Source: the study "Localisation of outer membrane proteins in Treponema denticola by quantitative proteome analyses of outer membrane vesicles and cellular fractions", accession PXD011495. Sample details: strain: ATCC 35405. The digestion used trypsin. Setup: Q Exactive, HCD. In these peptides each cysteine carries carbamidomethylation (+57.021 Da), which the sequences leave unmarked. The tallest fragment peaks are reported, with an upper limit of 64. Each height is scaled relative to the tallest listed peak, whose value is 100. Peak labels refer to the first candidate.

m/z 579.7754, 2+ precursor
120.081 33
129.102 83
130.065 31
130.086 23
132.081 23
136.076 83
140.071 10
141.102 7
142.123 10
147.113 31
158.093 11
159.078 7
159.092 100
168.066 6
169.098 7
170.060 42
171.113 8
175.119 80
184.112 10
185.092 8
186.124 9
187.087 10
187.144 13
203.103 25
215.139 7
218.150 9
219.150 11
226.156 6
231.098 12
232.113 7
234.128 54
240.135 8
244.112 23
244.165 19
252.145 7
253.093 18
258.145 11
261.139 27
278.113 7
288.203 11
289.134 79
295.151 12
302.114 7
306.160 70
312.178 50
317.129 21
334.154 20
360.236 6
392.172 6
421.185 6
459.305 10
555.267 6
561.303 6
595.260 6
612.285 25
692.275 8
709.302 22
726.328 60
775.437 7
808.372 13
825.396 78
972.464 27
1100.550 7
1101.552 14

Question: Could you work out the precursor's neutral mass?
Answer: 1157.536 Da, which is the difference m/z − 1.00728 multiplied by 2.

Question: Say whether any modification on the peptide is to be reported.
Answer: None to report.

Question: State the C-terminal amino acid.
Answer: The residue is arginine (R).

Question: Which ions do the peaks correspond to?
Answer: F immonium at 120.081 | y1-NH3 at 158.093 | W immonium at 159.092 | y1 at 175.119 | y2-NH3 at 295.151 | a2 at 306.160 | y2 at 312.178 | b2 at 334.154 | y4 at 555.267 | y5-NH3 at 595.260 | y5 at 612.285 | y6-NH3 at 709.302 | y6 at 726.328 | y7-NH3 at 808.372 | y7 at 825.396 | y8 at 972.464

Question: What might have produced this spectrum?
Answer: WFVNGNEHR (0.99)

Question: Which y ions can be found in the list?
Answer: y1, y2, y4, y5, y6, y7 and y8.